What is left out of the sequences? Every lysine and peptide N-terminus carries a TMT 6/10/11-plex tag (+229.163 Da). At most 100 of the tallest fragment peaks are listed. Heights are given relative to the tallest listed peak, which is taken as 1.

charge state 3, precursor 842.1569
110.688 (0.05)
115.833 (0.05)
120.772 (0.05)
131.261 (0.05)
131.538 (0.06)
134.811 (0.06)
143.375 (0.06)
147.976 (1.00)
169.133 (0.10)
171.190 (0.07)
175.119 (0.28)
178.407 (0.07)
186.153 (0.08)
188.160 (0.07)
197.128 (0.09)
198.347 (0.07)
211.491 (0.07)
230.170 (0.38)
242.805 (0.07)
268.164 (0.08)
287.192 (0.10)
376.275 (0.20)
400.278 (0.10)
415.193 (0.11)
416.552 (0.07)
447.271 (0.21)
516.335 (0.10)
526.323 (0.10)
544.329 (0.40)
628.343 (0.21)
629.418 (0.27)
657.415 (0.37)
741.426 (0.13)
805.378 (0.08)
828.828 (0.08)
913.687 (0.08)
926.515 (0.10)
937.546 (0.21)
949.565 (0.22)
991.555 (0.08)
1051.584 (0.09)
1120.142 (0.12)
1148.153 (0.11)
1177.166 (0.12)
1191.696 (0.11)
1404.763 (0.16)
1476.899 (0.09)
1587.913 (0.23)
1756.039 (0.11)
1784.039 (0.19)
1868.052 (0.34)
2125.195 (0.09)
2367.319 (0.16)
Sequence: GLGSLPPLRPQQNPVLPVAGER (highly likely)
PTMs: only the fixed ones | Chemical formula: C110[13C]4H191N32[15N]O31 | Theoretical neutral mass: 2523.4488 Da | Precursor mass error: +0.0 ppm | Intensity explained: 51% | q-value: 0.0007
Ion assignments: 175.119: y(1) | 230.170: cleaved tag | 268.164: internal PVA | 287.192: b(1) | 400.278: b(2) | 415.193: y(4)-NH3 | 516.335: a(4) | 526.323: b(4)-H2O | 544.329: b(4) | 628.343: y(6) | 629.418: a(5) | 657.415: b(5) | 741.426: y(7) | 937.546: y(9) | 1051.584: y(10) | 1404.763: y(13) | 1587.913: b(13) | 1756.039: a(15) | 1784.039: b(15) | 1868.052: y(17) | 2125.195: y(20)

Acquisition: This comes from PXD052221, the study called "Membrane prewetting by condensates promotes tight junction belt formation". Sample origin: Canis lupus familiaris. Proteins were digested with trypsin. Source instrument: Orbitrap Fusion Lumos.